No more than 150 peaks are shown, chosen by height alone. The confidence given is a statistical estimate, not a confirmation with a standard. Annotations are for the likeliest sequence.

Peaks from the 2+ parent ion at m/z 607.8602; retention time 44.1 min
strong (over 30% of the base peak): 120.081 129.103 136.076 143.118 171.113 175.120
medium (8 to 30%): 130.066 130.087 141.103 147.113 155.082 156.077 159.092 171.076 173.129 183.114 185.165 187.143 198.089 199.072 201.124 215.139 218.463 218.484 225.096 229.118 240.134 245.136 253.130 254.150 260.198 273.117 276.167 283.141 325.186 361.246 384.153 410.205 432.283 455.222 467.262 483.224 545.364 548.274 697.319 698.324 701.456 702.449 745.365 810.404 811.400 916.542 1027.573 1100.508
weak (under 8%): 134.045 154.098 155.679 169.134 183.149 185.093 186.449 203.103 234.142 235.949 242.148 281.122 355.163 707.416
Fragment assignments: y1 at 147.113, y2 at 260.198, y3 at 361.246, y4 at 432.283, y5 at 545.364, y7 at 701.456, y9 at 916.542, b2 at 171.113, y1-H2O at 129.103, y1-NH3 at 130.087, y10-NH3 at 1027.573, a2 at 143.118
Peptide call: GIQSQGVIATIK
Confidence: 99%
Close rivals: none in contention
Chemical formula: C53H95N15O17; Bond coverage: 8 of 11; Precursor neutral mass: 1213.706 Da; Order not shown by the fragments: G1-I2, S4-Q5, G6-V7

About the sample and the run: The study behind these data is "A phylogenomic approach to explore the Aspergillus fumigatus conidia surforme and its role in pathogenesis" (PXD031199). Sample conditions: material: conidial surface peptides (trypsin shaving); medium: potato dextrose agar. The proteins were cleaved with trypsin. What were the spectra measured on? Q Exactive HF.